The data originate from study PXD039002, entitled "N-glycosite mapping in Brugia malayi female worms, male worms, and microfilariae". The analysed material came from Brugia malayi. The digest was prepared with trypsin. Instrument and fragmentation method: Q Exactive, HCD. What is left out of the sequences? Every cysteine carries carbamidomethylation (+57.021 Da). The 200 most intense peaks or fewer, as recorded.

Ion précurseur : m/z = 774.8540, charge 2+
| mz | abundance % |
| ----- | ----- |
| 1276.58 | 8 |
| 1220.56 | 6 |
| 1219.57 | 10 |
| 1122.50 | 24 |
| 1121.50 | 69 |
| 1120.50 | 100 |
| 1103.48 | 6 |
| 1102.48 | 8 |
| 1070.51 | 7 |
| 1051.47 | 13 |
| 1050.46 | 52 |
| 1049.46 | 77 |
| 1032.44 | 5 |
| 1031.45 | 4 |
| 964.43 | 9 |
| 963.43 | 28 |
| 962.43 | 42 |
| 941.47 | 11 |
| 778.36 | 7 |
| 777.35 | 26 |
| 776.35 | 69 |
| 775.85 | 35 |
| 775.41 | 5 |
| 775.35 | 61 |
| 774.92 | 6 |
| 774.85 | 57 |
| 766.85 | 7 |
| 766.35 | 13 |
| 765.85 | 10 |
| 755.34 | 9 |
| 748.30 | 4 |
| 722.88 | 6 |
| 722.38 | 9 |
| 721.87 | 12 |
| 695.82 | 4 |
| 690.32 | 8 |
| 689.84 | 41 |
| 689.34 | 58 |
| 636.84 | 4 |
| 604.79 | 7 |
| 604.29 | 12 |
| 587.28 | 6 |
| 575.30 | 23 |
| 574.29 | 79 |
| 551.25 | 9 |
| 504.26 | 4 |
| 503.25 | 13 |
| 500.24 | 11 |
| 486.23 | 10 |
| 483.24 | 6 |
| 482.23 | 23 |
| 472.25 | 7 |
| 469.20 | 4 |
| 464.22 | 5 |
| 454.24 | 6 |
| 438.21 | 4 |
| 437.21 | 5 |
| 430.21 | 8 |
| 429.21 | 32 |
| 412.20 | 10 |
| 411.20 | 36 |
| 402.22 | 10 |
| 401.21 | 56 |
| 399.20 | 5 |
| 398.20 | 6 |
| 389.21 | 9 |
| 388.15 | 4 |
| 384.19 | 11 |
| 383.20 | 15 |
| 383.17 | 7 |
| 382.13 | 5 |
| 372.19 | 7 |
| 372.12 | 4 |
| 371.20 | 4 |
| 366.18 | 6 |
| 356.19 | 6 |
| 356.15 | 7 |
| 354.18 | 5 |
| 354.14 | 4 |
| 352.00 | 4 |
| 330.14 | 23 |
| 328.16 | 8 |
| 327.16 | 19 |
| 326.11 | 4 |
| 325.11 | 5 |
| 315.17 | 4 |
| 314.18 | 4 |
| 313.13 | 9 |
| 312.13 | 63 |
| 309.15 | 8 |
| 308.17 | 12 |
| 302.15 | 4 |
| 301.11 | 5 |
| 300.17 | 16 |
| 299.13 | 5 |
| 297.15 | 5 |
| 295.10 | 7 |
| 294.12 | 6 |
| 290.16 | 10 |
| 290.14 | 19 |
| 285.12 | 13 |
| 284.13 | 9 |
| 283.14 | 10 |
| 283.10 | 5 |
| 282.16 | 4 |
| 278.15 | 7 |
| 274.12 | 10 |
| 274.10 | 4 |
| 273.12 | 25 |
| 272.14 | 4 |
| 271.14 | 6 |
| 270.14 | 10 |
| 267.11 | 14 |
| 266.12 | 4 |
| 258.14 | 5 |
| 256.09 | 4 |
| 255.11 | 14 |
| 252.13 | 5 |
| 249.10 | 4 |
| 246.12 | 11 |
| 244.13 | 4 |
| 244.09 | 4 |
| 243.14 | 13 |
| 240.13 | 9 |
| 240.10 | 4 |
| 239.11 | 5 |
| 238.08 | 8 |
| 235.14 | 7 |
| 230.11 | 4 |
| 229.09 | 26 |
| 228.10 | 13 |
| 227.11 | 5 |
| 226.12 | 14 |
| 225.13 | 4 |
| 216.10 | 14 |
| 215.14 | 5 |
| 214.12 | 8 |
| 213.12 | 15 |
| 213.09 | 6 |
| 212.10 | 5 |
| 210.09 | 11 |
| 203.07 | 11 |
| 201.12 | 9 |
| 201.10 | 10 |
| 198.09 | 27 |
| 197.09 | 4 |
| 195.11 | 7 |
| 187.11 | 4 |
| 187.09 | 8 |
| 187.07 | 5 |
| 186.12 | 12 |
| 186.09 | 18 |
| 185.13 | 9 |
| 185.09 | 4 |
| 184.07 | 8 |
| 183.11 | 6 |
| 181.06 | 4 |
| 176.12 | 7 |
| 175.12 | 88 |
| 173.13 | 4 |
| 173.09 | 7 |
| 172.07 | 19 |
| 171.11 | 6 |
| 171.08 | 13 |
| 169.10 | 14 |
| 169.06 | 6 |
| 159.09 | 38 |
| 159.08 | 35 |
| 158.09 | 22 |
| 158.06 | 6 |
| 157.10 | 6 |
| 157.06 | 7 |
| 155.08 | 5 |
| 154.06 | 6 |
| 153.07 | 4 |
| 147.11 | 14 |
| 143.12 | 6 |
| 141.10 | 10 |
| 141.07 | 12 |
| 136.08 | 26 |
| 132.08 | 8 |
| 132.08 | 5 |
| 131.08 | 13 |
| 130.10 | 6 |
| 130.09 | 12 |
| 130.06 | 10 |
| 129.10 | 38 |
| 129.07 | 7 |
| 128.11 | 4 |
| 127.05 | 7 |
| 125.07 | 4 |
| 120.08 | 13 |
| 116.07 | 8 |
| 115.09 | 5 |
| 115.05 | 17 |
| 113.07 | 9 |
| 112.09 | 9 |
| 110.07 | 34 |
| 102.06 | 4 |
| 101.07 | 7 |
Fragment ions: 175.12 y1; 290.14 y2; 389.21 y3; 503.25 y4; 574.29 y5; 962.43 y8; 1049.46 y9; 1120.50 y10; 1219.57 y11; 1276.58 y12; 695.82 y14++; 159.08 b2; 216.10 b3; 273.12 b4; 330.14 b5; 429.21 b6; 500.24 b7; 587.28 b8; 158.09 y1-NH3; 272.14 y2-H2O; 371.20 y3-H2O; 372.19 y3-NH3; 486.23 y4-NH3; 1031.45 y9-H2O; 1032.44 y9-NH3; 1102.48 y10-H2O; 141.07 b2-H2O; 198.09 b3-H2O; 255.11 b4-H2O; 312.13 b5-H2O; 411.20 b6-H2O; 482.23 b7-H2O; 755.34 b9-H2O; 131.08 a2; 302.15 a5; 401.21 a6; 472.25 a7; 765.85 p-H2O++; 774.85 p++; 115.05 GG internal; 129.10 GV-CO internal; 143.12 VA-CO internal; 157.10 GV internal; 171.11 VA internal; 172.07 GGG internal; 186.09 AN internal; 186.12 NV-CO internal; 187.07 DA internal; 203.07 SD internal; 214.12 NV internal; 229.09 GGGG internal; 240.13 VAS-H2O internal; 246.12 SW-CO internal; 256.09 SDA-H2O internal; 258.14 VAS internal; 271.14 GGGV internal; 274.10 SDA internal; 274.12 SW internal; 301.11 DAN internal; 315.17 GVAS internal; 388.15 SDAN internal; 112.09 imm R-NH3; 159.09 imm W; 176.12 y1 isotope; 313.13 b5-H2O isotope; 402.22 a6 isotope; 412.20 b6-H2O isotope; 430.21 b6 isotope; 483.24 b7-H2O isotope; 504.26 y4 isotope; 575.30 y5 isotope; 766.35 p-H2O++ isotope; 766.85 p-H2O++ 2nd isotope; 775.35 p++ isotope; 775.85 p++ 2nd isotope; 963.43 y8 isotope; 964.43 y8 2nd isotope; 1050.46 y9 isotope; 1051.47 y9 2nd isotope; 1103.48 y10-H2O isotope; 1121.50 y10 isotope; 1122.50 y10 2nd isotope; 1220.56 y11 isotope
Match: TGGGGVASWSDANVDR - very strong
Formula: C63H97N21O25
Precursor mass error: -1.9 ppm
Share of listed intensity explained: 61%
Bonds covered: 12 of 15
Measured neutral mass: 1547.693 Da
Residues whose order the peaks leave open: T1-G2, W9-D11